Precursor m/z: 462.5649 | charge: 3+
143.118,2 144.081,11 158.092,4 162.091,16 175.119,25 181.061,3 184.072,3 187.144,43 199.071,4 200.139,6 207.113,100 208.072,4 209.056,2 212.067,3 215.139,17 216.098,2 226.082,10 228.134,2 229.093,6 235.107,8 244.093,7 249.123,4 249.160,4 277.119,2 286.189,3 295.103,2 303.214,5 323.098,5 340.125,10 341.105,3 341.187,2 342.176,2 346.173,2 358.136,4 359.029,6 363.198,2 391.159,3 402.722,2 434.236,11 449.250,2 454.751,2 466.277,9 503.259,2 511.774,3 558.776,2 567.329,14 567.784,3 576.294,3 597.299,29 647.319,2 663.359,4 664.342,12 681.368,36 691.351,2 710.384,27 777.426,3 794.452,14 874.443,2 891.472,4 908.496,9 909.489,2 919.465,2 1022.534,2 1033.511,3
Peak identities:
y1: 175.12
y2: 303.21
y3: 466.28
y4: 567.33
y5: 681.37
y5 2+: 341.19
y6: 794.45
y7: 908.50
y7 2+: 454.75
y8: 1022.53
y8 2+: 511.77
y9 2+: 576.29
b2: 235.11
y1-NH3: 158.09
y2-NH3: 286.19
y3-NH3: 449.25
y5-H2O: 663.36
y5-NH3: 664.34
y6-NH3: 777.43
y7-NH3: 891.47
y8-NH3 2+: 503.26
y9-NH3 2+: 567.78
a2: 207.11
internal-NL-CO: 200.14
internal-NT: 216.10
internal-EN-H2O: 226.08
internal-NL: 228.13
internal-NN: 229.09
internal-EN: 244.09
internal-FE-CO: 249.12
internal-FE: 277.12
internal-ENN-H2O: 340.13
internal-NNL: 342.18
internal-ENN: 358.14
internal-FEN: 391.16
Assignment: SFENNLNTYKR
Confidence: 0.99
Molecular formula: C60H92N18O20 | Bond coverage: 9 of 10 | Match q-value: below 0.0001 | Protein match: ATP-dependent 6-phosphofructokinase (PFKP, A0A5F5PZA2) | Protein's organism: Equus caballus | Observed mass: 1384.673 Da | Order not fixed by the main ion series: S1-F2

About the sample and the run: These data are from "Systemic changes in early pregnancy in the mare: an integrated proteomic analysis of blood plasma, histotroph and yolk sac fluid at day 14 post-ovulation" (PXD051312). Organism(s): Equus caballus. The study examines systemic proteome changes in early equine pregnancy by comparing blood plasma from pregnant and non-pregnant Thoroughbred mares at day 14 after ovulation. Plasma results were aligned with proteomes of uterine fluid (histotroph) and conceptus yolk sac fluid from 14-day pregnant mares. The enzyme used for digestion was trypsin. For these spectra the fragmentation method was HCD.